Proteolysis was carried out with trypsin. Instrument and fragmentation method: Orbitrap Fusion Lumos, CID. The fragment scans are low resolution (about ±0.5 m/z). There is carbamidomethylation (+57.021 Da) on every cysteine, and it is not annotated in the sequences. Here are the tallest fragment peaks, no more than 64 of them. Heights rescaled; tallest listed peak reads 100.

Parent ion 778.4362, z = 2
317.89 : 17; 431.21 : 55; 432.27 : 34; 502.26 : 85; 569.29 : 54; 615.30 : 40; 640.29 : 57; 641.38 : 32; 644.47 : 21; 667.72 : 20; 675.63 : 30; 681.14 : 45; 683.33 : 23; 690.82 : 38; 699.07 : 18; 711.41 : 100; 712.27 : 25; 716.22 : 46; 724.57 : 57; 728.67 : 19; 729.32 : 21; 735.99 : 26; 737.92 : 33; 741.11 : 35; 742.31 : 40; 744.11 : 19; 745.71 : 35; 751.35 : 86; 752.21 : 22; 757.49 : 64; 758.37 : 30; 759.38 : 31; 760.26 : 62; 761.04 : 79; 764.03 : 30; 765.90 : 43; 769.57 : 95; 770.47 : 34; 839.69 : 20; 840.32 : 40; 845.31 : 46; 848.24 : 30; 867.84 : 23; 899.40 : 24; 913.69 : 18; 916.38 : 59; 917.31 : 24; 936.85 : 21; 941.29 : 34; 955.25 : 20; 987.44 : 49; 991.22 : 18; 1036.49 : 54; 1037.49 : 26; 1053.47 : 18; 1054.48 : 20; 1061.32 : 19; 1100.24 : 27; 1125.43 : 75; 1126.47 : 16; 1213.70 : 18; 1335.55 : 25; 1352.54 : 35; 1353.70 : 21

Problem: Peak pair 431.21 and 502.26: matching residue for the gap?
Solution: The gap is 71.05, which matches alanine (A), residue mass 71.04.

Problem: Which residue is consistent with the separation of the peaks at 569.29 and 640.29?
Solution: They sit 71.00 apart, and that matches alanine (A) (residue mass 71.04).

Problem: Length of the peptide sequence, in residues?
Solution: It contains 15 residues.

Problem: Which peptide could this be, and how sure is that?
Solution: DVQILAAETIANLGK, secure

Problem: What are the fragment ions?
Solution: 431.21 -> y4; 502.26 -> y5; 615.30 -> y6; 716.22 -> y7; 845.31 -> y8; 916.38 -> y9; 987.44 -> y10; 1213.70 -> y12; 569.29 -> b5; 640.29 -> b6; 711.41 -> b7; 840.32 -> b8; 941.29 -> b9; 1054.48 -> b10; 1125.43 -> b11; 1352.54 -> b13; 899.40 -> y9-NH3; 1036.49 -> b10-H2O; 1335.55 -> b13-NH3; 683.33 -> a7; 769.57 -> precursor-H2O^2+; 641.38 -> b6 isotope; 712.27 -> b7 isotope; 917.31 -> y9 isotope; 1126.47 -> b11 isotope; 1353.70 -> b13 isotope

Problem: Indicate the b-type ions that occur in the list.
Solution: b5, b6, b7, b8, b9, b10, b11 and b13.